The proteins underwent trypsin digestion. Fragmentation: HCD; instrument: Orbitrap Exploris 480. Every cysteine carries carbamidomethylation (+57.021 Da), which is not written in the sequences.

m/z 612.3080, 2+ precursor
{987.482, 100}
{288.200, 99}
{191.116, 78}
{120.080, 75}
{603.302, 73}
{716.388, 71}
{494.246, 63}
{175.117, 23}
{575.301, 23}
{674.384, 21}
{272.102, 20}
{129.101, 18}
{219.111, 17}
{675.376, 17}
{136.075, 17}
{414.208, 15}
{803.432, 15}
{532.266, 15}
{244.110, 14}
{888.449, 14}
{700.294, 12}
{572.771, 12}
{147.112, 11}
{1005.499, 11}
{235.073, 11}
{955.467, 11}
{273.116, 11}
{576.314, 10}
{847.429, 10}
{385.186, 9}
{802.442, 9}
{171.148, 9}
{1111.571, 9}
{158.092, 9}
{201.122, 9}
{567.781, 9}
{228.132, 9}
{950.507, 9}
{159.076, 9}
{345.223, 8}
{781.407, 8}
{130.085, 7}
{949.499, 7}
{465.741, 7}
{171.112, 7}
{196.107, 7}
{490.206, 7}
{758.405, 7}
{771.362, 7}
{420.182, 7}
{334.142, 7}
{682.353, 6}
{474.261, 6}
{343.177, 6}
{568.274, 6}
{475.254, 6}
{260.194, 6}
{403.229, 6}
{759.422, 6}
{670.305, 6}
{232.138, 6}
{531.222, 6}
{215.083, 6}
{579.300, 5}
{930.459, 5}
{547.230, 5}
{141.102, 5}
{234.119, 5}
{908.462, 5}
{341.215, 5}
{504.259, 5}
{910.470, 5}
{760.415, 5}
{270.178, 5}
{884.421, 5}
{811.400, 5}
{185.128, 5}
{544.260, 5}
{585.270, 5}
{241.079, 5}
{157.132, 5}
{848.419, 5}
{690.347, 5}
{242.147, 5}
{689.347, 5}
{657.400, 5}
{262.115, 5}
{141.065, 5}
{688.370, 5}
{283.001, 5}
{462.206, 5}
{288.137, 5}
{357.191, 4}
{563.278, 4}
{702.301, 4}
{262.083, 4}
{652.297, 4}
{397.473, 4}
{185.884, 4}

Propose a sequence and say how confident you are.
AFGTMLAEDIR
Conf.: firm
Runners-up: none

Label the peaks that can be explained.
120.080 imm. F | 157.132 internal LA-CO | 158.092 y1-NH3+ | 175.117 y1+ | 185.128 internal LA | 191.116 a2+ | 219.111 b2+ | 288.200 y2+ | 403.229 y3+ | 465.741 y8-H2O++ | 490.206 b5-H2O+ | 494.246 y9-H2O++ | 532.266 y4+ | 567.781 y10-H2O++ | 568.274 y10-NH3++ | 603.302 y5+ | 716.388 y6+ | 847.429 y7+ | 930.459 y8-H2O+ | 987.482 y9-H2O+ | 1005.499 y9+
Apparently also in the isolation window: TGNFQVTELGR (2+), giving 159.076 b2+ | 232.138 y2+ | 273.116 b3+ | 345.223 y3+ | 420.182 b4+ | 474.261 y4+ | 949.499 y8+